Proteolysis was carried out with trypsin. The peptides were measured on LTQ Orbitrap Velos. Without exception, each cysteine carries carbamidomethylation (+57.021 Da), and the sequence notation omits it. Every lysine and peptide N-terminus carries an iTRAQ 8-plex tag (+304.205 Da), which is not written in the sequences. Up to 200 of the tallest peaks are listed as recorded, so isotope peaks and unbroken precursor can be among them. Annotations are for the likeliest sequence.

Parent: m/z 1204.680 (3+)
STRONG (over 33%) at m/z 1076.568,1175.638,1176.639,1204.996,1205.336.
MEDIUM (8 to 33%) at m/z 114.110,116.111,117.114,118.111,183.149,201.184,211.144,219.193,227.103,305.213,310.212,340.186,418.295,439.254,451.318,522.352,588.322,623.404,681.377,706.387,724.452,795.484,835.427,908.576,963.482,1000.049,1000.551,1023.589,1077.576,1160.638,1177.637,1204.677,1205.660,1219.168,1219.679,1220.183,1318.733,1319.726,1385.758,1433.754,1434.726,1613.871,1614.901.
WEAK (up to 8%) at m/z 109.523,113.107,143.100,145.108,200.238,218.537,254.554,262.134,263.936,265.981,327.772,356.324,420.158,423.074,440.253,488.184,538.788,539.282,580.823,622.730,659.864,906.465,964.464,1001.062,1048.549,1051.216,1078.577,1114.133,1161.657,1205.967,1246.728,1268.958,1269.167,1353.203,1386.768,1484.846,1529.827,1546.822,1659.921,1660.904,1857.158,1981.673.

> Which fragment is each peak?
451.318 -> y1 | 522.352 -> y2 | 623.404 -> y3 | 724.452 -> y4 | 795.484 -> y5 | 908.576 -> y6 | 1023.589 -> y7 | 1160.638 -> y8 | 580.823 -> y8^2+ | 1318.733 -> y10 | 659.864 -> y10^2+ | 1433.754 -> y11 | 1546.822 -> y12 | 1659.921 -> y13 | 1000.049 -> y16^2+ | 1219.168 -> y20^2+ | 418.295 -> b1 | 706.387 -> b3 | 835.427 -> b4 | 906.465 -> b5 | 963.482 -> b6 | 1076.568 -> b7 | 1175.638 -> b8 | 1385.758 -> b10 | 1484.846 -> b11 | 1613.871 -> b12 | 1529.827 -> y12-17 | 1161.657 -> y19-18^2+ | 183.149 -> internal-PI-28 | 211.144 -> internal-PI | 227.103 -> internal-EP | 310.212 -> internal-LVP | 340.186 -> internal-PEI | 439.254 -> internal-PIVE | 681.377 -> internal-PEILID | 305.213 -> tag ion | 113.107 -> reporter | 114.110 -> reporter | 116.111 -> reporter | 117.114 -> reporter | 118.111 -> reporter | 440.253 -> internal-PIVE isotope | 1000.551 -> y16^2+ isotope | 1077.576 -> b7 isotope | 1078.577 -> b7 2nd isotope | 1176.639 -> b8 isotope | 1177.637 -> b8 2nd isotope | 1219.679 -> y20^2+ isotope | 1220.183 -> y20^2+ 2nd isotope | 1319.726 -> y10 isotope | 1386.768 -> b10 isotope

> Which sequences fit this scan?
  ICQEAGLVPIVEPEILIDGTHDLATTAK: 90%

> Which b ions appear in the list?
b1, b3, b4, b5, b6, b7, b8, b10, b11 and b12.

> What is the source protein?
Fructose-bisphosphate aldolase (FbaC5, B7GE67), residues 216 to 243.

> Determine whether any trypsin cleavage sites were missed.
Missed cleavages: none.

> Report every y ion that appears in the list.
y1, y2, y3, y4, y5, y6, y7, y8, y10, y11, y12, y13, y16 and y20.